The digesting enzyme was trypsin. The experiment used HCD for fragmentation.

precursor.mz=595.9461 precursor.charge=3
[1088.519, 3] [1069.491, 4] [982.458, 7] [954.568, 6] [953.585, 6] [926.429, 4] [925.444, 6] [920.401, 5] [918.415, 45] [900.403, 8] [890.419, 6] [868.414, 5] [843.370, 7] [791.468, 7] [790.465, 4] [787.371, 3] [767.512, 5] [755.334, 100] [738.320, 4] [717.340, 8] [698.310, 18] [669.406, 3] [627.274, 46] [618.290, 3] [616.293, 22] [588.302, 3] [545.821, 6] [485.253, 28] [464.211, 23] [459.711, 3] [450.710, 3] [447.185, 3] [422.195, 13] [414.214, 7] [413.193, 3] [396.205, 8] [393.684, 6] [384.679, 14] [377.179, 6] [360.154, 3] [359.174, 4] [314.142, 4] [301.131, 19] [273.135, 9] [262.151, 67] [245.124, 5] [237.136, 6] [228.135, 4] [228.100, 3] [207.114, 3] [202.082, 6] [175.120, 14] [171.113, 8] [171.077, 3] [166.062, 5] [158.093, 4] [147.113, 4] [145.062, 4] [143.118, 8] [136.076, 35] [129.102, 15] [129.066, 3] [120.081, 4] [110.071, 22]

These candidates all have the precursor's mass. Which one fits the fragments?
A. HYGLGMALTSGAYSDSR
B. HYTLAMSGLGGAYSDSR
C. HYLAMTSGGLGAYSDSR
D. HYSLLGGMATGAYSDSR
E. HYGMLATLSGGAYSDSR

HYLAMTSGGLGAYSDSR, option C.

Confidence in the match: 99%
Explained peaks: immonium H at 110.071 | internal-GA at 129.066 | immonium Y at 136.076 | internal-GL-CO at 143.118 | internal-SG at 145.062 | y1-NH3 at 158.093 | internal-GL at 171.113 | y1 at 175.120 | internal-SGG at 202.082 | internal-GGL at 228.135 | y2-NH3 at 245.124 | y2 at 262.151 | a2 at 273.135 | b2 at 301.131 | y5++ at 314.142 | b6++ at 359.174 | y3-NH3 at 360.154 | y3 at 377.179 | b7-H2O++ at 393.684 | b3-H2O at 396.205 | b3 at 414.214 | b8-H2O++ at 422.195 | y4-NH3 at 447.185 | b9-H2O++ at 450.710 | b9++ at 459.711 | y4 at 464.211 | b4 at 485.253 | b5 at 616.293 | y5 at 627.274 | y6 at 698.310 | b6 at 717.340 | y7 at 755.334 | y8 at 868.414 | a9 at 890.419 | b9-H2O at 900.403 | b9 at 918.415 | y9 at 925.444 | y10 at 982.458 | y11 at 1069.491 | b11 at 1088.519